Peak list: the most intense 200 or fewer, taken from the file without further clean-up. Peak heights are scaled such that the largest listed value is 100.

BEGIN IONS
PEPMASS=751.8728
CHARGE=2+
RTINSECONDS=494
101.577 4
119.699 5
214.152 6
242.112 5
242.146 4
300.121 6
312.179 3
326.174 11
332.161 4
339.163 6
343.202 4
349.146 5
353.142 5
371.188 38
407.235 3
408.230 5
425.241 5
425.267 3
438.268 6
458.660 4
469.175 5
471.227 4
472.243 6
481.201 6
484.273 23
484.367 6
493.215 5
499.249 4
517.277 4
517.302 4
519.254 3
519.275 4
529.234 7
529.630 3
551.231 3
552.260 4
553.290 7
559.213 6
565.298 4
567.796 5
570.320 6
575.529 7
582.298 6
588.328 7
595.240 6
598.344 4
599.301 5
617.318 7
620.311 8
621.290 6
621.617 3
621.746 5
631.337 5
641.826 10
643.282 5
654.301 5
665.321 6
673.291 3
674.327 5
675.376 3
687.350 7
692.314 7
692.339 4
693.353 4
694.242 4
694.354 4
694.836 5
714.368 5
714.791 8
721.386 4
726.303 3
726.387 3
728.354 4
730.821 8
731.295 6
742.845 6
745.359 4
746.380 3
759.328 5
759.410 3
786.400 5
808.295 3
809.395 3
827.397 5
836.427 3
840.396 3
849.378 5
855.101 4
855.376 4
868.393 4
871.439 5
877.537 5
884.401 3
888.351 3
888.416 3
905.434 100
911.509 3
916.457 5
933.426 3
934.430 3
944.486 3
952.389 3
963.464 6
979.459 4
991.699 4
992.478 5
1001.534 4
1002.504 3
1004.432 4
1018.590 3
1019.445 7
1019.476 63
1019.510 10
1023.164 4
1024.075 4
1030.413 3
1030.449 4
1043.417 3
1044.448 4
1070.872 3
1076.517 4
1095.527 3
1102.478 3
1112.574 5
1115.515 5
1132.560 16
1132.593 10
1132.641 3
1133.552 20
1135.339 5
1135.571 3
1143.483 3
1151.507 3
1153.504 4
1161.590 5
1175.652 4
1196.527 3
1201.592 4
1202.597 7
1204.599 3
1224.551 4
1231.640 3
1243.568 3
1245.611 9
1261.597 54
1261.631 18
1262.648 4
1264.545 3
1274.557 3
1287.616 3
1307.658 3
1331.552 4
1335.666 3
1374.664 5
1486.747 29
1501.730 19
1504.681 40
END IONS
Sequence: [Carbamidomethyl]-AIEINPDSAQPYK
Assignment confidence: 0.85
Modifications: carbamidomethylation on the N-terminus; Chemical formula: C66H103N17O23; Calculated mass: 1501.7413 Da; Precursor neutral mass: 1501.731 Da; Order not fixed by the main ion series: P6-D7, S8-K13
Peak annotations: 905.434 = y8; 1019.476 = y9; 1261.597 = y11; 371.188 = b3; 484.273 = b4; 1132.560 = y10; 214.152 = a2; 1374.664 = y12; 1115.515 = y10-NH3; 242.146 = b2; 693.353 = y6; 517.277 = y4-H2O; 343.202 = a3; 1243.568 = y11-H2O; 888.416 = y8-NH3

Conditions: The sample under study is from Mus musculus. Sperm lysed in 6 M urea, methanol-chloroform precipitation, Rapigest, DTT reduction, iodoacetamide alkylation, in-solution trypsin digestion, C18 tip cleanup; nanoLC C18 18-min gradient on timsTOF Pro, positive mode. Experimental condition: material: sperm; genotype: Lrrc23 knockout; extract: urea lysate, trypsin digest. The sample was digested using trypsin. Analysis was carried out on timsTOF Pro.